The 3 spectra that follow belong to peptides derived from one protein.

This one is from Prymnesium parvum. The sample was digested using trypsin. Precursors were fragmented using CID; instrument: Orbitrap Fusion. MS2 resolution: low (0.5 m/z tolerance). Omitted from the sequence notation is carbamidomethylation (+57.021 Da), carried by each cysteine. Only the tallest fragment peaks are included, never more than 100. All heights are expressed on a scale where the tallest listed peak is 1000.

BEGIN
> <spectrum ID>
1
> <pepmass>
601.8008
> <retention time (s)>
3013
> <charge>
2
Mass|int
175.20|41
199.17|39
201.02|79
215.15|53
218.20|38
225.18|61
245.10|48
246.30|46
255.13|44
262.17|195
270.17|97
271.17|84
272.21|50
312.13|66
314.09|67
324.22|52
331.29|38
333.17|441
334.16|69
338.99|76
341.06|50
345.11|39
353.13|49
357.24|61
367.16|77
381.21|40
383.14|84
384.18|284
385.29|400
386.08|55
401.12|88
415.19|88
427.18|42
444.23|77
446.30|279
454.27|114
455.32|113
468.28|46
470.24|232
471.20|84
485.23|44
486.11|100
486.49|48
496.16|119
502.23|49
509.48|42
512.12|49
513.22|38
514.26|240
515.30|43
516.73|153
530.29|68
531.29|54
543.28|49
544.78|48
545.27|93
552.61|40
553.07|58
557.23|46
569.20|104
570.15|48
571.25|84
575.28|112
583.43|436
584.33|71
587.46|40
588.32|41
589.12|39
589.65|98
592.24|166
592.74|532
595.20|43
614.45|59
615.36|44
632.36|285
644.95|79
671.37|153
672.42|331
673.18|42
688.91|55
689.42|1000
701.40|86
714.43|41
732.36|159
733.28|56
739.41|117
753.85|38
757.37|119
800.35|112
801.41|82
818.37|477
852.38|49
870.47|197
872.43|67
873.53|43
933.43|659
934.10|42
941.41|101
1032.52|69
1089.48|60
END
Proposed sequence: LGVDEGGEIASR [99%]
Peak annotations:
175.20 → y1
262.17 → y2
333.17 → y3
446.30 → y4
575.28 → y5
632.36 → y6
689.42 → y7
818.37 → y8
933.43 → y9
1032.52 → y10
516.73 → y10++
1089.48 → y11
545.27 → y11++
270.17 → b3
385.29 → b4
514.26 → b5
571.25 → b6
757.37 → b8
870.47 → b9
941.41 → b10
614.45 → y6-H2O
671.37 → y7-H2O
367.16 → b4-H2O
739.41 → b8-H2O
852.38 → b9-H2O
357.24 → a4
543.28 → a6
592.74 → precursor-H2O++
515.30 → b5 M+1

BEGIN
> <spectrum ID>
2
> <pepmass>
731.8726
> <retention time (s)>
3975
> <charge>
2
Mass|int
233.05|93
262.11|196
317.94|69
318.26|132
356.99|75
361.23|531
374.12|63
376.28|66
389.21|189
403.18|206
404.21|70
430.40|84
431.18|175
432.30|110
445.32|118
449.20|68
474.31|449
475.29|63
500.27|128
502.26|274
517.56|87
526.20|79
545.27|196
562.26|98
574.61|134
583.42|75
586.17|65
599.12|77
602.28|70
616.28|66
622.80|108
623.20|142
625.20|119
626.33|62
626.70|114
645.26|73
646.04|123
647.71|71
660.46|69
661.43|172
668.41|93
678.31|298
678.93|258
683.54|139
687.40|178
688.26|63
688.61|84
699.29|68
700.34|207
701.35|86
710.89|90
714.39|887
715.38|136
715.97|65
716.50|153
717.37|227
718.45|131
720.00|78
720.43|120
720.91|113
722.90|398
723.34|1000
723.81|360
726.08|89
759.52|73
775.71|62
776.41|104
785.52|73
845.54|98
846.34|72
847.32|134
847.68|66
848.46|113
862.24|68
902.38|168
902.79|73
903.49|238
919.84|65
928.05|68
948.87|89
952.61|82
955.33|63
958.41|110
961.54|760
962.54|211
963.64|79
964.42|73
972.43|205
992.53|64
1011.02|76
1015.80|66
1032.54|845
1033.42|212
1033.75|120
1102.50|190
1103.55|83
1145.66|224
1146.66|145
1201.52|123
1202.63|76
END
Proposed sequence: GPYIANCNVIVSR [99%]
Peak annotations:
262.11 → y2
361.23 → y3
474.31 → y4
687.40 → y6
847.32 → y7
961.54 → y8
1032.54 → y9
1145.66 → y10
318.26 → b3
431.18 → b4
502.26 → b5
616.28 → b6
776.41 → b7
1102.50 → b10
1201.52 → b11
972.43 → b9-NH3
403.18 → a4
723.34 → precursor-H2O++
475.29 → y4 M+1
688.26 → y6 M+1
962.54 → y8 M+1
1033.42 → y9 M+1
1103.55 → b10 M+1
1146.66 → y10 M+1
1202.63 → b11 M+1

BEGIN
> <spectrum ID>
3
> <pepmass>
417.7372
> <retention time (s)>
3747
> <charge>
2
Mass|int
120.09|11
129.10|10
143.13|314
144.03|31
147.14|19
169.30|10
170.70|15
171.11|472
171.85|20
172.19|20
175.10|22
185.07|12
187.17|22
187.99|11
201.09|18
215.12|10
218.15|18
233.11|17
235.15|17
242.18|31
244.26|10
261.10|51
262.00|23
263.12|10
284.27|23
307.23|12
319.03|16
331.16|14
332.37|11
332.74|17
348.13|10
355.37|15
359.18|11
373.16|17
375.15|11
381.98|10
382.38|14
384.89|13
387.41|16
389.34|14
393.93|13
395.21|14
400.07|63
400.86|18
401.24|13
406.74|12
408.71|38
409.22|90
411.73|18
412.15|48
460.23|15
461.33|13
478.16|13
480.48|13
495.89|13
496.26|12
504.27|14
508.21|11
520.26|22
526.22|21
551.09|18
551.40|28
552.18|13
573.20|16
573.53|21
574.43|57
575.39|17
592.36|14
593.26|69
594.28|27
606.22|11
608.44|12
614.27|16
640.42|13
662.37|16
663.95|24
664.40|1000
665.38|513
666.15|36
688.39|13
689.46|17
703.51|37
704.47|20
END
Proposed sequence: AVADFLAK [99%]
Peak annotations:
593.26 → y5
664.40 → y6
171.11 → b2
242.18 → b3
143.13 → a2
408.71 → precursor-H2O++
594.28 → y5 M+1
665.38 → y6 M+1

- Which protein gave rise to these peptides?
  Uncharacterized protein (AB1Y20_012243, A0AB34IP83).